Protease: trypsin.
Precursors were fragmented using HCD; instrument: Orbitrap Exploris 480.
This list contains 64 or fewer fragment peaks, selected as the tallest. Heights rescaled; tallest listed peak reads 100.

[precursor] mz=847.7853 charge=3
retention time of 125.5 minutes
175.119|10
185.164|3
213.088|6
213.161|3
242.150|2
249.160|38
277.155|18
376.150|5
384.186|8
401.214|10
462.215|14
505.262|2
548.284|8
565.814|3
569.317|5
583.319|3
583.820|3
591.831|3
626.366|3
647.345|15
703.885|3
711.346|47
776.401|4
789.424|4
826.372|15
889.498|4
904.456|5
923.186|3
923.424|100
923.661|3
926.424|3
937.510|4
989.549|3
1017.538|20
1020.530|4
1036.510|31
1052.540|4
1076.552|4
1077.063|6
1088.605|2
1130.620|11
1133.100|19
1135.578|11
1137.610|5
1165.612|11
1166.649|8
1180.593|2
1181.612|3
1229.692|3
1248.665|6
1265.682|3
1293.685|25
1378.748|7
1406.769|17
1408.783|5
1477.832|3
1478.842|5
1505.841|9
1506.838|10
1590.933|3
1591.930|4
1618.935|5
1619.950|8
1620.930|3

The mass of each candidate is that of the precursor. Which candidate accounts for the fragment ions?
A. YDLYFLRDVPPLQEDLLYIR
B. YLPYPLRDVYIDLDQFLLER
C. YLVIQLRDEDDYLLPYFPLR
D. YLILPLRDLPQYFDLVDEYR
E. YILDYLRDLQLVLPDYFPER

E

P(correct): 99%
Fragment matches: 175.119 y1+, 185.164 int LV-CO, 213.088 int PD, 213.161 int LV, 242.150 int LQ, 249.160 a2+, 277.155 b2+, 376.150 int PDY, 384.186 y3-NH3+, 401.214 y3+, 462.215 y7++, 505.262 b4+, 548.284 y4+, 583.319 b9++, 583.820 b9++ 13C, 647.345 b10++, 703.885 b11++, 711.346 y5+, 826.372 y6+, 923.424 y7+, 937.510 b7+, 1036.510 y8+, 1052.540 b8+, 1076.552 y17++, 1133.100 y18++, 1135.578 y9+, 1248.665 y10+, 1265.682 a10+, 1293.685 b10+, 1406.769 b11+, 1477.832 a12+, 1478.842 a12+ 13C, 1505.841 b12+, 1506.838 b12+ 13C, 1590.933 a13+, 1591.930 a13+ 13C, 1618.935 b13+, 1619.950 b13+ 13C